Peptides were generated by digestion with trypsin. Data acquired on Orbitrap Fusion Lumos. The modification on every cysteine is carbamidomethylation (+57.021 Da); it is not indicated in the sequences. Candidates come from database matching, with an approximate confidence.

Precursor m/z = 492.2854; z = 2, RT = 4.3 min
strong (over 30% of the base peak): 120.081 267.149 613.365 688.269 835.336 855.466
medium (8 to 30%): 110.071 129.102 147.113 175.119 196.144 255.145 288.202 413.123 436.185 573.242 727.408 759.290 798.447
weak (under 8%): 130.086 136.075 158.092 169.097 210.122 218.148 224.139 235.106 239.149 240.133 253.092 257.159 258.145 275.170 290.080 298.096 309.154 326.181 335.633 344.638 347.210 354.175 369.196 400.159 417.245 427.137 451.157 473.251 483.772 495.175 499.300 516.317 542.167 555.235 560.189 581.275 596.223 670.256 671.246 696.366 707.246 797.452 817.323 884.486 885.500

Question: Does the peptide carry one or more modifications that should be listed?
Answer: No.

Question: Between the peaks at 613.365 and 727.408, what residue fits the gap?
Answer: The two peaks differ by 114.043; this matches asparagine (N), residue mass 114.043.

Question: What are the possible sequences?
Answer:
- KQNLPQQK: 98%

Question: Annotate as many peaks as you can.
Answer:
y1-H2O	129.102
y1-NH3	130.086
y1	147.113
b2-H2O	239.149
b2-NH3	240.133
b2	257.159
y2-NH3	258.145
y2	275.170
b3-NH3	354.175
parent-NH3 2+	483.772
y5	613.365
y6	727.408
y7	855.466

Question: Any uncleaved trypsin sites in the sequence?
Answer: Missed sites: 1, after K1.